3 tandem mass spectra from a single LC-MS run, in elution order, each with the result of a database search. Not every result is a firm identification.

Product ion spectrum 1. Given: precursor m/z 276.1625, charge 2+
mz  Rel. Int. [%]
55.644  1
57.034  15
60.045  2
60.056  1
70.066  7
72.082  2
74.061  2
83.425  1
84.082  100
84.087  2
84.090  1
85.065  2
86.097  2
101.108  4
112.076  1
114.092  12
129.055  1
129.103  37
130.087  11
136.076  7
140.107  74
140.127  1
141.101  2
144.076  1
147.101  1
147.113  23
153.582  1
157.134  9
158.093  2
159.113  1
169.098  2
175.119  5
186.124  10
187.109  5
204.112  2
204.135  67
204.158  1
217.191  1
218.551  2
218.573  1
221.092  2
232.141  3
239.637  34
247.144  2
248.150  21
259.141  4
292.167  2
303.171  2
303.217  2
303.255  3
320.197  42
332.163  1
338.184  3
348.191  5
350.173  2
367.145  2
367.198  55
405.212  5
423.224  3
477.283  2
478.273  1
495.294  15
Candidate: none found

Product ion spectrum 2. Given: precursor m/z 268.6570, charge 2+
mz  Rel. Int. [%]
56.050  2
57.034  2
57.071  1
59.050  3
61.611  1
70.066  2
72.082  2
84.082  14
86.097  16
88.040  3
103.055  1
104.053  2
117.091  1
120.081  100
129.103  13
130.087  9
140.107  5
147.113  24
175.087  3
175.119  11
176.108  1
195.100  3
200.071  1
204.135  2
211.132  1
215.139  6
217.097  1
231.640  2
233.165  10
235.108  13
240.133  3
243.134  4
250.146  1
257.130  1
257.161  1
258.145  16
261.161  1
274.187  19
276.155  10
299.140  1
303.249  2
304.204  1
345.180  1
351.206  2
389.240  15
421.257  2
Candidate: no reliable match

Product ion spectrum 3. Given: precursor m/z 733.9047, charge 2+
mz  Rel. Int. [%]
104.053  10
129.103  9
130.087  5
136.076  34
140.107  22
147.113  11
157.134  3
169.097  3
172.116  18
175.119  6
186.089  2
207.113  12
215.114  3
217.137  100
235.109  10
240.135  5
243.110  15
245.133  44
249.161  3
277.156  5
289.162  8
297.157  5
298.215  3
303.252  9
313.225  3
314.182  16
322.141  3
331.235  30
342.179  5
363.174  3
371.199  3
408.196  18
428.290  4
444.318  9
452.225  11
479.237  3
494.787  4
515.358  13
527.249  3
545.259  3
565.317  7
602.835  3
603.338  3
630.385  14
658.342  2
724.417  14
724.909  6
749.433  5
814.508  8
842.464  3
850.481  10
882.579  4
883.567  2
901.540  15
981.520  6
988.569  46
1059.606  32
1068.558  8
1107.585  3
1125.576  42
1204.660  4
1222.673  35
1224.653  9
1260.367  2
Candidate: unidentified

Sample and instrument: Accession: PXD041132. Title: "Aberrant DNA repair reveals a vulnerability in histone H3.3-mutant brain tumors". Derived from Homo sapiens. Experimental condition: strain: U2OS; material: cells (histone gel bands from total extract). The digestion used trypsin. These are HCD spectra acquired on Q Exactive HF.